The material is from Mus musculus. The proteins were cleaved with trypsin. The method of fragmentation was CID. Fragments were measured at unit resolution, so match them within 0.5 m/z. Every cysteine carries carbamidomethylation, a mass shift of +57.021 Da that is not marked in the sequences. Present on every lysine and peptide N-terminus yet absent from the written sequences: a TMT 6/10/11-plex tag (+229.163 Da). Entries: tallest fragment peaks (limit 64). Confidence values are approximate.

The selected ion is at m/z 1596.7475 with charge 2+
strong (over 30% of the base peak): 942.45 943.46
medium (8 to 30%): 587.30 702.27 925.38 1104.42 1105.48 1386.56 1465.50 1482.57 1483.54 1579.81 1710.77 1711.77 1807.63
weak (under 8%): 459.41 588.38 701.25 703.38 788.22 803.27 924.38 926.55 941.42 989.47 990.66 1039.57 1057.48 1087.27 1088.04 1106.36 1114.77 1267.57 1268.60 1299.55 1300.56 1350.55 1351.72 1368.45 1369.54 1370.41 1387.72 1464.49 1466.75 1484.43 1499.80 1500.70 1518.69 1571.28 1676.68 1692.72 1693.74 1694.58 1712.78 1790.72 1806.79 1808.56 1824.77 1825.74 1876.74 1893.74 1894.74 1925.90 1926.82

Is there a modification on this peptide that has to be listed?
No modifications to list.

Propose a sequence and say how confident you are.
1. NDQDTWDYTNPNLSGQGDPGSNPNK: 99%

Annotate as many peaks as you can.
587.30 = y3 or b3, 701.25 = y4, 702.27 = b4, 703.38 = b4 iso1, 803.27 = b5, 924.38 = y7-H2O, 925.38 = y7-NH3, 926.55 = y7-NH3 iso1, 942.45 = y7, 943.46 = y7 iso1, 989.47 = b6, 990.66 = b6 iso1, 1057.48 = y8, 1087.27 = b7-NH3, 1104.42 = b7, 1105.48 = b7 iso1, 1267.57 = b8, 1268.60 = b8 iso1, 1299.55 = y11, 1300.56 = y11 iso1, 1350.55 = b9-H2O, 1368.45 = b9, 1369.54 = y12-NH3, 1370.41 = y12-NH3 iso1, 1386.56 = y12, 1387.72 = y12 iso1, 1464.49 = b10-H2O, 1465.50 = b10-NH3, 1482.57 = b10, 1483.54 = b10 iso1, 1499.80 = y13, 1579.81 = b11, 1676.68 = b12-NH3, 1692.72 = y15-H2O, 1710.77 = y15, 1711.77 = y15 iso1, 1806.79 = b13, 1824.77 = y16, 1876.74 = b14-NH3, 1893.74 = b14, 1894.74 = b14 iso1, 1925.90 = y17, 1926.82 = y17 iso1

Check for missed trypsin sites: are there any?
Count: 0.

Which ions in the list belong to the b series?
b4, b5, b6, b7, b8, b9, b10, b11, b13 and b14.

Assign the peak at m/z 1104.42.
m/z 1104.42, ion b7, the first 7 residues (NDQDTWD), charge 1+.